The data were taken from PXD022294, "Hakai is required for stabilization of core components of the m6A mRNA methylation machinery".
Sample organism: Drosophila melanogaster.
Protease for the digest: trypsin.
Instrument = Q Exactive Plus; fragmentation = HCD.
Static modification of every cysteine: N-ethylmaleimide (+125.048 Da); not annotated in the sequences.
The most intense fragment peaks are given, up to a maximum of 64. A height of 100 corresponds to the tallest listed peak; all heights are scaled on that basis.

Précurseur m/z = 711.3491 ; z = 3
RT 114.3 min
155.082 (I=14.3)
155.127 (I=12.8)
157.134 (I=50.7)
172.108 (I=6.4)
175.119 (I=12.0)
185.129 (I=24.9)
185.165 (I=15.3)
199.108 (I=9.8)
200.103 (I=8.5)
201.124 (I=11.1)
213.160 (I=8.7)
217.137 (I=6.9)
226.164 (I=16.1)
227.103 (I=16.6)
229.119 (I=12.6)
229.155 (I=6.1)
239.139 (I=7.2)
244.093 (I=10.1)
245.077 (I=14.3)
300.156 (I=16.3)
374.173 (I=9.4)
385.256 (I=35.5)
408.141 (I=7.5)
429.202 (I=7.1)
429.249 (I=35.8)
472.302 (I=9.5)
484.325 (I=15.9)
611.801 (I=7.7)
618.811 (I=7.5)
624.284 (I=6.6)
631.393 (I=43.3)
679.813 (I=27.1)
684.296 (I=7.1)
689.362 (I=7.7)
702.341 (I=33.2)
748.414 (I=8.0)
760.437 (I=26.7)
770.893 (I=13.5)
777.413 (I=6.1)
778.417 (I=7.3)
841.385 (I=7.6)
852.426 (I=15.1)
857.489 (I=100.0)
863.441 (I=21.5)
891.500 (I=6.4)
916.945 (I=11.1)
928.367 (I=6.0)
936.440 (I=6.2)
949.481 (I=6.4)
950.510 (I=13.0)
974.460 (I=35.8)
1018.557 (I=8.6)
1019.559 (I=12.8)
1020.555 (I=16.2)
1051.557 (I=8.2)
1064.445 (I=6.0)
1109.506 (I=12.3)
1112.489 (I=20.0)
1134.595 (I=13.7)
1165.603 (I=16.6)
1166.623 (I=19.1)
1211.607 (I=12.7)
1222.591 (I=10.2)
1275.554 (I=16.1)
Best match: ALDEYYDKNYPEFVPLR, almost certain
Mods: none | Chemical formula: C100H142N22O30 | Intensity explained: 60% | Taxon: Drosophila melanogaster | Precursor neutral mass: 2131.025 Da | Residues whose order the peaks leave open: A1-L2, D7-K8, P15-L16
Marked peaks:
a2	157.134
y1	175.119
b2	185.129
int. PE-CO	199.108
int. LD-CO	201.124
int. PE	227.103
int. LD	229.119
int. DE	245.077
b3	300.156
int. PEF	374.173
y3	385.256
int. DEY	408.141
b4	429.202
y7++	429.249
y4	484.325
y5	631.393
y11++	689.362
y6	760.437
y12++	770.893
y13++	852.426
y7	857.489
y14++	916.945
y15++	974.460
y8	1020.555
b9	1112.489
y9	1134.595
b10	1275.554